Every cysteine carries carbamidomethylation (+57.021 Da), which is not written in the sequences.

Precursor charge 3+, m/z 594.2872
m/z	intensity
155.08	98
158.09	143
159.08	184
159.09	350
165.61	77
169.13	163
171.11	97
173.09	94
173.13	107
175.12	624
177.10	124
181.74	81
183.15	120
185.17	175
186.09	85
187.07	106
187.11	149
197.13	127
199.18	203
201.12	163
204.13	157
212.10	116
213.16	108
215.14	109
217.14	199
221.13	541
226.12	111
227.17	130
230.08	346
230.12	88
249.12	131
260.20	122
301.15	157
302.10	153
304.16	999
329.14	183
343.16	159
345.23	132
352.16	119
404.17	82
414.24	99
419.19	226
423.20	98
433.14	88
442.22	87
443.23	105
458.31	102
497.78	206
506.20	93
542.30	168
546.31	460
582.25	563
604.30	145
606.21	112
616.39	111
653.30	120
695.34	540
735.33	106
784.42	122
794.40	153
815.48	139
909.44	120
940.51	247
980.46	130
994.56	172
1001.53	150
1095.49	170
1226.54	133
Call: GGDVLLMDADVLYDER
Chance of being right: 0.99
Next best: nothing close
Theoretical neutral mass: 1779.8349 Da
Intensity explained: 40%
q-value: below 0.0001
Species: Cupriavidus metallidurans
Order not fixed by the main ion series: G1-D3
Annotated peaks:
158.09 → y1-NH3
175.12 → y1
230.08 → b3
301.15 → a4
302.10 → internal DAD
304.16 → y2
329.14 → b4
414.24 → a5
419.19 → y3
433.14 → internal MDAD
442.22 → b5
582.25 → y4
695.34 → y5
794.40 → y6
909.44 → y7
980.46 → y8
1095.49 → y9
1226.54 → y10

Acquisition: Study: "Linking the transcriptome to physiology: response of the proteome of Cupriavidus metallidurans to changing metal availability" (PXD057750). Biological source: Cupriavidus metallidurans CH34. Conditions of this sample: medium: Tris-buffered mineral salt medium with sodium gluconate. Enzymatic digestion was performed using trypsin. Fragmentation by HCD; spectra measured on Orbitrap Exploris 480.